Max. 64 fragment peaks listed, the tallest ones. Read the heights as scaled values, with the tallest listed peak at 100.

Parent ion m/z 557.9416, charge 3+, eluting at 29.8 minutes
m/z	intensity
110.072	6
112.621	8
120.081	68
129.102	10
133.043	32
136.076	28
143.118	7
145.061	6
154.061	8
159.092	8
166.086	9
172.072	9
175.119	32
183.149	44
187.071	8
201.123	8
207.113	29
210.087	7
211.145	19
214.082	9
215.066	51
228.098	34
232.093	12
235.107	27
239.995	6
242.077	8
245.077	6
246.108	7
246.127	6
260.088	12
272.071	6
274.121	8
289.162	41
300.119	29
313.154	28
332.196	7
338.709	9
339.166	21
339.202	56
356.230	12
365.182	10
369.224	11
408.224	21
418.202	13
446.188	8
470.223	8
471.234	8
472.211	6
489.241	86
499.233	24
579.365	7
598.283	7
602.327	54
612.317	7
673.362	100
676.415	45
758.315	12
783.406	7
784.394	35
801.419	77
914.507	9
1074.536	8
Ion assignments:
175.119: y1 +R
289.162: y2 +N
418.202: y3 +E
489.241: y4 +A
602.327: y5 +I
673.362: y6 +A
801.419: y7 +Q
914.507: y8 +I
1074.536: y9 +C(cam)
260.088: b2 +(cam)-DS
470.223: b4 +PI
598.283: b5 +Q
758.315: b6 +C(cam)
471.234: y4-H2O
472.211: y4-NH3
783.406: y7-H2O
784.394: y7-NH3
242.077: b2-H2O
145.061: a1
232.093: a2
183.149: internal-PI-CO
211.145: internal-PI
246.127: internal-C(cam)I-CO
274.121: internal-C(cam)I
339.202: internal-PIQ
499.233: internal-PIQC(cam)
612.317: internal-PIQC(cam)I
133.043: C(cam) immonium
Best candidate: (cam)-DSPIQC(cam)IQAIAENR - medium, 65%
Precursor neutral mass: 1670.803 Da

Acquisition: Material from Homo sapiens was analysed. Experimental condition: material: sputum. The protease here was trypsin. Mass spectrometer: Q Exactive HF.